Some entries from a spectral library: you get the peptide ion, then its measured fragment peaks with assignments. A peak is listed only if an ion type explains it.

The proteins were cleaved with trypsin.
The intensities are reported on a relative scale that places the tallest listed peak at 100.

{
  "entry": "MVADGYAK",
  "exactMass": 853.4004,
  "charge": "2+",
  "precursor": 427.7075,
  "peaks": [[104.053, 25, "imm. M"], [129.102, 32, "y_1-H2O"], [130.086, 10, "y_1-NH3"], [136.076, 33, "imm. Y"], [143.118, 10, "internal VA-CO"], [147.113, 18, "y_1"], [171.112, 3, "internal VA"], [193.097, 6, "internal GY-CO"], [200.139, 5, "y_2-H2O"], [201.123, 4, "y_2-NH3"], [203.121, 100, "a_2"], [218.150, 26, "y_2"], [221.092, 4, "internal GY"], [231.116, 12, "b_2"], [244.092, 7, "internal ADG"], [292.129, 3, "internal GYA"], [336.118, 6, "internal DGY"], [381.213, 5, "y_3"], [407.156, 10, "internal ADGY"], [438.234, 28, "y_4"], [553.260, 12, "y_5"], [606.287, 2, "y_6-H2O"], [624.297, 60, "y_6"], [723.366, 23, "y_7"]]
}
Estimated confidence: 99%